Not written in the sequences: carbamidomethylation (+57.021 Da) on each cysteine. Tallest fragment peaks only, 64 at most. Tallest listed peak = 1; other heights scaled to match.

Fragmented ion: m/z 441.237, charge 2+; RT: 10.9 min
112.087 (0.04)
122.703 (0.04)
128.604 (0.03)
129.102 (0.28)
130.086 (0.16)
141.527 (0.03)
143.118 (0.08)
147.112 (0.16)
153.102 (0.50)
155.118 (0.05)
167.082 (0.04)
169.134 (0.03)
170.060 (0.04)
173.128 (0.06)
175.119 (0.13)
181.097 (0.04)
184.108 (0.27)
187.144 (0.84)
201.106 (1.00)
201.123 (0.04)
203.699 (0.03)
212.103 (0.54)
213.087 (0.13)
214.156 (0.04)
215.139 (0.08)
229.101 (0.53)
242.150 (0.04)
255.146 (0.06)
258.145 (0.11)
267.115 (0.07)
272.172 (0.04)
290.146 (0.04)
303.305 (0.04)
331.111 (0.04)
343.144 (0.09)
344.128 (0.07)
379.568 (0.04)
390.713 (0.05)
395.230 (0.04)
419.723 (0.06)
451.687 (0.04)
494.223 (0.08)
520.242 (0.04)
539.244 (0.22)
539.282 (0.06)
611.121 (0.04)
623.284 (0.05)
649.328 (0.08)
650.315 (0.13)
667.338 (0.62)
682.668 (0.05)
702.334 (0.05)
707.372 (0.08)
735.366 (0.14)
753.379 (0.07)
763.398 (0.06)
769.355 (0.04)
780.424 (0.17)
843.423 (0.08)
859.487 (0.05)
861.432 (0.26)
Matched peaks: y(1)-H2O 129.102, y(1)-NH3 130.086, y(1) 147.112, a(2) 187.144, b(2) 215.139, y(2)-NH3 258.145, y(6)^2+ 390.713, b(4) 494.223, y(4) 539.282, y(5)-H2O 649.328, y(5)-NH3 650.315, y(5) 667.338, a(6) 707.372, b(6) 735.366, y(6)-NH3 763.398, y(6) 780.424
Sequence: TLQELQK, carrying a sodium ion in place of a proton (+21.982 Da) at an undetermined site 90%

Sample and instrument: Proteolytic enzyme: trypsin. Acquired on Q Exactive.